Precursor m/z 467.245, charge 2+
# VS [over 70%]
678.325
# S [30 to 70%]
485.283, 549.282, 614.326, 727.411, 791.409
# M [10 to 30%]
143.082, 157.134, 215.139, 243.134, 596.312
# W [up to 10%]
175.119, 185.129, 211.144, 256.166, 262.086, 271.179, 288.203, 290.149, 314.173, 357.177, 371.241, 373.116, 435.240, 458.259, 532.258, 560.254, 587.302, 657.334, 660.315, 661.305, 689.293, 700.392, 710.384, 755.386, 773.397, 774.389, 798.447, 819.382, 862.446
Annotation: y1 +R at 175.12; y2 +L at 288.20; y3 +M(+15.99) at 435.24; y4 +N at 549.28; y5 +E at 678.33; y6 +L at 791.41; y7 +A at 862.45; b2 +AA at 143.08; b3 +L at 256.17; y2-NH3 at 271.18; y3-CH4SO at 371.24; y4-CH4SO at 485.28; y4-NH3 at 532.26; y5-CH4SO at 614.33; y5-H2O at 660.32; y6-CH4SO at 727.41; y6-H2O at 773.40; y6-NH3 at 774.39; y7-CH4SO at 798.45; int AL-CO at 157.13; int AL at 185.13; int LE-CO at 215.14; int LE at 243.13; int NM(+15.99) at 262.09; int ALE at 314.17; int LEN at 357.18
Possible identities:
1. AALENM(+15.99)LR	0.99
Modifications: oxidation on M6 | Molecular formula: C38H68N12O13S | Calculated monoisotopic mass: 932.4750 Da | Explained intensity: 91% | Bonds covered: 7 of 7 | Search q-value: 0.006 | From protein: Inositol-3-phosphate synthase (LOC113499177, A0A7E5W4A1) | Measured neutral mass: 932.475 Da | Order taken from the database: none

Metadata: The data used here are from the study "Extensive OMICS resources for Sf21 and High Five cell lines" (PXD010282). Species listed for the study: Spodoptera frugiperda and Trichoplusia ni. Conditions of this sample: strain: High Five; material: cells; extract: tryptic peptides, high pH reversed-phase prefractionated; method: MaxQuant Andromeda peak list, HCD FTMS. Proteins were proteolysed with trypsin. Processing: isotope clusters collapsed and converted to charge 1; other peaks left as measured.